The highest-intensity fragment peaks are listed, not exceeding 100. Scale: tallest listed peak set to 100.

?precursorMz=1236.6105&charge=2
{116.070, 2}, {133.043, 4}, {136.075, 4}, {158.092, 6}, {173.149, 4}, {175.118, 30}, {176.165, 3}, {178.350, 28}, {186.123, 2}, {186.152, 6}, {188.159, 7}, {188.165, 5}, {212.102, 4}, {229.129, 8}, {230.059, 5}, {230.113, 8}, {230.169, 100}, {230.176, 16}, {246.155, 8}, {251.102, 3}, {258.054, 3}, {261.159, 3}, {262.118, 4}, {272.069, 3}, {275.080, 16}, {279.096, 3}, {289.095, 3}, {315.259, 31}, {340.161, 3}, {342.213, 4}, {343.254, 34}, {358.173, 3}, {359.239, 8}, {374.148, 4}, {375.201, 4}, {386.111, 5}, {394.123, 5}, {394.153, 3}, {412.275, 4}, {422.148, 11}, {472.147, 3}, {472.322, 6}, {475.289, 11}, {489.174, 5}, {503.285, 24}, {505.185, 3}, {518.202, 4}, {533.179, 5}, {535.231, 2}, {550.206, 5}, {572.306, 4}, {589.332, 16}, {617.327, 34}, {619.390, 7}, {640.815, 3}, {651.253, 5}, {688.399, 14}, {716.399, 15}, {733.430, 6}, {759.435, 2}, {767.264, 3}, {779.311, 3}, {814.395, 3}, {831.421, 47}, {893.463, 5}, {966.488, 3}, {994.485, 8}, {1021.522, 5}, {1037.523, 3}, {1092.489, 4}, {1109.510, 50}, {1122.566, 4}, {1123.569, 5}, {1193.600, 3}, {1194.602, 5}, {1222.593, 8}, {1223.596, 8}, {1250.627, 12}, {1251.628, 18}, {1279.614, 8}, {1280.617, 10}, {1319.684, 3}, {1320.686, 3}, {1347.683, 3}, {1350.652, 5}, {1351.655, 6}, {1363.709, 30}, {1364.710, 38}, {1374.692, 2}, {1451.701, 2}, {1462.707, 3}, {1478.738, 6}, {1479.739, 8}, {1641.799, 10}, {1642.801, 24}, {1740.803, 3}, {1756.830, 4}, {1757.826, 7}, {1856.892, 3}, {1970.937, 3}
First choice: (tmt)-IC(cam)NVDYDIGATQC(cam)NFILAR (99%)
Modifications: a TMT 6/10/11-plex tag on the N-terminus, carbamidomethylation on C2 and carbamidomethylation on C13
Molecular formula: C104[13C]4H171N28[15N]O33S2
Error: -3.1 ppm
Bond coverage: 18 of 18
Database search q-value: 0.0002
Taxon: Mus musculus
Neutral mass: 2471.206 Da
Order taken from the database: none
Identified fragments:
y(1) 175.118
y(2) 246.155
y(3) 359.239
y(4) 472.322
y(5) 619.390
y(6) 733.430
y(7) 893.463
y(8) 1021.522
y(9) 1122.566
y(10) 1193.600
y(11) 1250.627
y(12) 1363.709
y(13) 1478.738
y(14) 1641.799
y(15) 1756.830
b(1) 343.254
b(2) 503.285
b(3) 617.327
b(4) 716.399
b(5) 831.421
b(6) 994.485
b(7) 1109.510
b(8) 1222.593
b(9) 1279.614
b(10) 1350.652
b(11) 1451.701
y(1)-NH3 158.092
y(2)-NH3 229.129
y(3)-NH3 342.213
b(5)-NH3 814.395
b(7)-NH3 1092.489
a(1) 315.259
a(2) 475.289
a(3) 589.332
a(4) 688.399
a(6) 966.488
a(8) 1194.602
a(9) 1251.628
internal-TQ-H2O 212.102
internal-TQ 230.113
internal-DY-CO 251.102
internal-FI 261.159
internal-NF 262.118
internal-C(cam)N 275.080
internal-DY 279.096
internal-QC(cam) 289.095
internal-GATQ 358.173
internal-C(cam)NV 374.148
internal-NFI 375.201
internal-DYD 394.123
internal-C(cam)NF 422.148
internal-C(cam)NVD 489.174
internal-C(cam)NFI 535.231
internal-QC(cam)NF 550.206
C(cam) immonium 133.043
Y immonium 136.075
intact tag 230.169
y(9) M+1 1123.569
b(8) M+1 1223.596
b(9) M+1 1280.617
b(10) M+1 1351.655
y(12) M+1 1364.710
y(13) M+1 1479.739
y(15) M+1 1757.826

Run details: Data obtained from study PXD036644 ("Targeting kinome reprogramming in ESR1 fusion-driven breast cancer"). Species in the dataset: Homo sapiens and Mus musculus. Sample conditions: material: patient-derived xenograft tumor; clinical group: ER-positive breast cancer; fraction: 05. Digested with trypsin. Which instrument and fragmentation? LTQ Orbitrap and HCD.